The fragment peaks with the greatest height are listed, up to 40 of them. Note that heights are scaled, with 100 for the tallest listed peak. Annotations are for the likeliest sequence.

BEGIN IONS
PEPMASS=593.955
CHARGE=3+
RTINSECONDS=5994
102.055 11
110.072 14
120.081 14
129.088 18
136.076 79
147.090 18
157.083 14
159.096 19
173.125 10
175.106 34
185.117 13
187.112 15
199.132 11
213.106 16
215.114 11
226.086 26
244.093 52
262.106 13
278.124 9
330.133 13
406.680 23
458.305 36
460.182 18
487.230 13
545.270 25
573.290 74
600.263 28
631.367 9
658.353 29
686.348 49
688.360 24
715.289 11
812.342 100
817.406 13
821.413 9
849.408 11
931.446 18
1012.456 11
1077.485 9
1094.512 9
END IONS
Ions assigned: y4 = 458.31; y6 = 688.36; y7 = 817.41; y8 = 931.45; y9 = 1094.51; b4 = 460.18; b6 = 686.35; b7 = 849.41; y9-NH3 = 1077.49; b3-H2O(2+) = 147.09; a6 = 658.35; a7 = 821.41; imm E = 102.06; imm Y = 136.08
Possible sequences:
- RGPC[Methylthio]IIYNEDN[Deamidated]GIIR [high, 90%]
Mods: methylthio (MMTS) blocking on C4 and deamidation on N11
Precursor neutral mass: 1778.843 Da

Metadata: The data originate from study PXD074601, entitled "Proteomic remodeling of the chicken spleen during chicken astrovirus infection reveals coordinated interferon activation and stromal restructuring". The sample was prepared from Gallus gallus. Sample conditions: strain: specific-pathogen-free White Leghorn; material: spleen; time: 4 days post-infection. Digestion protease: trypsin. Measurements were performed with Q Exactive as the instrument.